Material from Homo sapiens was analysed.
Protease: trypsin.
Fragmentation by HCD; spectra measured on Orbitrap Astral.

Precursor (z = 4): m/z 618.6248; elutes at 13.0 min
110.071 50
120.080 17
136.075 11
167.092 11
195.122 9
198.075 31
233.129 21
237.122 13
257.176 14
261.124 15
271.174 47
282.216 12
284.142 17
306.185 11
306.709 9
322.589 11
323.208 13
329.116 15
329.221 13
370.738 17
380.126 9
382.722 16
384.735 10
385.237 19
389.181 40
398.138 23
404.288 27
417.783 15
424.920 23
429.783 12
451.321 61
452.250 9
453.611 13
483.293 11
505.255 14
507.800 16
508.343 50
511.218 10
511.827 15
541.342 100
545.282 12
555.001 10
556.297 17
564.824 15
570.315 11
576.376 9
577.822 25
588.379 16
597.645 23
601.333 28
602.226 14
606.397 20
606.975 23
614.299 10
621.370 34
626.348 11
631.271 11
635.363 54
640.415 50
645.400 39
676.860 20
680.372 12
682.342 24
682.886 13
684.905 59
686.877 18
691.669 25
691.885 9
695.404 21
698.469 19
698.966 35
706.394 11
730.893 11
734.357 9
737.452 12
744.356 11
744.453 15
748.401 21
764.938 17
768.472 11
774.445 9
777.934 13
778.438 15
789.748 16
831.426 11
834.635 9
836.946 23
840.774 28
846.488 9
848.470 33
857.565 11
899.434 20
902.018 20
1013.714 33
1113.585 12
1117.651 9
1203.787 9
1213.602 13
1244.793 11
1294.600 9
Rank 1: [TMTpro]-VHVQPYQIVFVLVGHK[TMTpro]
Match confidence: very strong, 99%
Competing matches: none
PTMs: a TMTpro tag on the N-terminus and a TMTpro tag on K16; Chemical formula: C106[13C]14H189N25[15N]4O26; Theoretical neutral mass: 2470.4710 Da; Mass error: -0.4 ppm; Matched intensity: 34%; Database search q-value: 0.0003; Precursor neutral mass: 2470.470 Da; Residues whose order the peaks leave open: P5-I8, F10-V11, L12-V13
Identified fragments:
110.07 immonium H
120.08 immonium F
136.08 immonium Y
271.17 b2^2+
323.21 y3^2+
384.74 b4^2+
389.18 internal QPY
404.29 b1
451.32 y1
541.34 b2
570.32 b7-17^2+
588.38 y2
601.33 internal PYQIV
635.36 b8^2+
640.42 b3
645.40 y3
684.91 b9^2+
748.40 internal PYQIVF
768.47 b4
857.57 y5